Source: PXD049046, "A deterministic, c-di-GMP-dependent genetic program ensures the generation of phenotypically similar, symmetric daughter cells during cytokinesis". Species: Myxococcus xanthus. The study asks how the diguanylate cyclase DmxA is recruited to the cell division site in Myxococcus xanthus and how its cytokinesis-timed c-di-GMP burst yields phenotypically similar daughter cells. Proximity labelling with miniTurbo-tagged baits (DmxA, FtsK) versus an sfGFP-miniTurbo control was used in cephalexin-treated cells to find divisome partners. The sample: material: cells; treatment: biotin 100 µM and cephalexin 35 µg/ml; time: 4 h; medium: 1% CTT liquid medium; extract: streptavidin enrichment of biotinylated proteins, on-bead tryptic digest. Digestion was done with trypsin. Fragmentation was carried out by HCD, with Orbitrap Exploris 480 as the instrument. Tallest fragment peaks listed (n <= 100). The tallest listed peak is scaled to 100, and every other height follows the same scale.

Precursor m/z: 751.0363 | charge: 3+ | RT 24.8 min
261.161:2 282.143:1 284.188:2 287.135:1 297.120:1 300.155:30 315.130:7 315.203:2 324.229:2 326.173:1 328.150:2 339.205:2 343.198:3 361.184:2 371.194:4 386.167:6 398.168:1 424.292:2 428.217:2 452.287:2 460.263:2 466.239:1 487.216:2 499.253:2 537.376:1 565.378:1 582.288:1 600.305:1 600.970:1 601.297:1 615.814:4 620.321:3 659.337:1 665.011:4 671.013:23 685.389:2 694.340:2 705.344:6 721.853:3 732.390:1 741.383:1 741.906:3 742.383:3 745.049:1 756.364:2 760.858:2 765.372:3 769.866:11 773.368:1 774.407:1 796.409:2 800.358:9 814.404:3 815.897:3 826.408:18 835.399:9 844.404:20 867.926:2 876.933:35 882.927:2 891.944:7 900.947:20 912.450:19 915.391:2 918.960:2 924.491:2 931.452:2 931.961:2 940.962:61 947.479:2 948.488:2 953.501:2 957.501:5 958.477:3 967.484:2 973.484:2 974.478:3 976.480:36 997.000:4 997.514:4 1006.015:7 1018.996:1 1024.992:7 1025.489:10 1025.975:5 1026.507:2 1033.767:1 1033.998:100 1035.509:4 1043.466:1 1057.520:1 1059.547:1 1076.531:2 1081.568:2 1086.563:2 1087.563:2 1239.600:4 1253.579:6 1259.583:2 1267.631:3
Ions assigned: 361.18 y3 +GER, 800.36 y6 +EFY, 915.39 y7 +D, 1253.58 y10 +PIQ, 705.34 y11(2+) +R, 769.87 y12(2+) +E, 826.41 y13(2+) +L, 876.93 y14(2+) +T, 912.45 y15(2+) +A, 940.96 y16(2+) +G, 976.48 y17(2+) +A, 1034.00 y18(2+) +D, 300.16 b3 +AID, 371.19 b4 +A, 428.22 b5 +G, 499.25 b6 +A, 600.31 b7 +T, 974.48 b18(2+), 287.14 y2-17, 760.86 y12-18(2+), 867.93 y14-18(2+), 931.96 y16-18(2+), 967.48 y17-18(2+), 1024.99 y18-18(2+), 1025.49 y18-17(2+), 282.14 b3-18, 582.29 b7-18, 343.20 a4, 315.13 int. DAGA, 339.21 int. PIQ
ID: AIDAGATLERPIQDEFYGER
Estimated confidence: 99%
PTMs: none; Chemical formula: C98H151N27O34; Monoisotopic mass: 2250.0917 Da; Precursor error: -2.0 ppm; Share of listed intensity explained: 63%; Cleavages seen: 13 of 19; Species: Myxococcus xanthus; Residues the ladder does not order: A1-I2, P11-Q13, E15-Y17, E19-R20